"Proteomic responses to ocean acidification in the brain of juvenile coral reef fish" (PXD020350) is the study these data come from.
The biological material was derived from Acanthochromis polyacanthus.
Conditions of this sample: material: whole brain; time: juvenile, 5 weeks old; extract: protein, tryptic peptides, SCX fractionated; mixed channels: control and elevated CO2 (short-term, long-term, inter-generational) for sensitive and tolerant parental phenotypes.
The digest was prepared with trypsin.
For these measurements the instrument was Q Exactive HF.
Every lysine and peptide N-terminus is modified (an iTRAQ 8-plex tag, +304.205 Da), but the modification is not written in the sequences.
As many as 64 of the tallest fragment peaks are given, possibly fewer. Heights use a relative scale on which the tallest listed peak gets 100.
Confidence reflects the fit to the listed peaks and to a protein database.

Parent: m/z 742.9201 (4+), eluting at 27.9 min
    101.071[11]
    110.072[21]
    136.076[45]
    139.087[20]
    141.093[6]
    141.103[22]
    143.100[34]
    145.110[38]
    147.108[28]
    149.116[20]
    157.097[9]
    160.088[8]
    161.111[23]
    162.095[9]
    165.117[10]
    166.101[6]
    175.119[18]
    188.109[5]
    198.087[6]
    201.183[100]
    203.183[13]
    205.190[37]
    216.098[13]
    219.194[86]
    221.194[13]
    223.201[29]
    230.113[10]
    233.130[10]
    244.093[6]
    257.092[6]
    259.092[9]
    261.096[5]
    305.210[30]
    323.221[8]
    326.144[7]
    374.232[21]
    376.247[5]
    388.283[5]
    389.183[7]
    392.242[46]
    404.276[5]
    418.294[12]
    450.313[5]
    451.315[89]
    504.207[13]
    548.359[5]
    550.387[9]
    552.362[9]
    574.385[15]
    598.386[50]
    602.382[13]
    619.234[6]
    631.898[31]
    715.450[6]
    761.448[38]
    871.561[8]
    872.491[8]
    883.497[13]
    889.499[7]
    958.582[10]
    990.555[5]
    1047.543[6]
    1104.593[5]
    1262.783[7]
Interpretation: SPLLKDPYQDVNTQYFK, probability 99%
Modified residues: only the fixed ones | Elemental formula: C116[13C]21H214N31[15N]3O38 | Theoretical neutral mass: 2967.6474 Da | Error: +1.3 ppm | Bonds covered: 11 of 16 | Organism: Acanthochromis polyacanthus | Observed mass: 2967.651 Da
Annotated peaks:
451.315: y1
598.386: y2
392.242: b1
136.076: immonium Y
761.448: y3
631.898: b6^2
305.210: intact tag
574.385: b5^2
504.207: int(DPYQ)
602.382: b3
883.497: b10^2
101.071: immonium Q
872.491: y4-NH3
1262.783: b6
889.499: y4
389.183: int(PYQ)
1104.593: y6
990.555: y5